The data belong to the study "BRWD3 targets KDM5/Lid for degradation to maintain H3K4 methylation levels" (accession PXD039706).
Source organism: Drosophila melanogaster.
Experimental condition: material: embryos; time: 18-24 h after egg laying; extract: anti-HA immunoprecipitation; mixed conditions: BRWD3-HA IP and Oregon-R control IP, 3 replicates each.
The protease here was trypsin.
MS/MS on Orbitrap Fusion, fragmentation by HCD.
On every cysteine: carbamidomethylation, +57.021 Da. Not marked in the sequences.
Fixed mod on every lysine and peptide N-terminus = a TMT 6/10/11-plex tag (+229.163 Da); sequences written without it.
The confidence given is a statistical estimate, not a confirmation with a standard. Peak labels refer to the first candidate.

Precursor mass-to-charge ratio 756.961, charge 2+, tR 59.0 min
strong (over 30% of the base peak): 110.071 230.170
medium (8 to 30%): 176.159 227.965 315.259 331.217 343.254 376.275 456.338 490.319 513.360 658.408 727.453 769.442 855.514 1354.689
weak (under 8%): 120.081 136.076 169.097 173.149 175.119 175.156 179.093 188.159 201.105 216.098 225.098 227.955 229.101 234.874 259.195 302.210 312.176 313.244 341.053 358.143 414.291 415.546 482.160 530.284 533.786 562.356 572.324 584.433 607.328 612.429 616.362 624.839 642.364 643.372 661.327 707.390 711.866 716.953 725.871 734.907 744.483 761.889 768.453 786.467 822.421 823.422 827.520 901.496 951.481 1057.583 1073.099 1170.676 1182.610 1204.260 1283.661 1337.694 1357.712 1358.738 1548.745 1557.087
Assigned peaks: y1 +K 376.275 | y2 +N 490.319 | y4 +PA 658.408 | y5 +Q 786.467 | y6 +D 901.496 | y8 +GV 1057.583 | y9 +L 1170.676 | b1 +L 343.254 | b2 +L 456.338 | b3 +G 513.360 | b4 +V 612.429 | b5 +D 727.453 | b6 +Q 855.514 | y5-NH3 769.442 | a1 315.259 | a4 584.433 | a6 827.520 | tag ion 230.170
What it could be: {"LLGVDQPANK": 0.99}
Mods: only the fixed ones | Elemental formula: C62[13C]8H119N15[15N]2O19 | Calculated monoisotopic mass: 1511.9077 Da | Backbone bonds with an ion: 8 of 9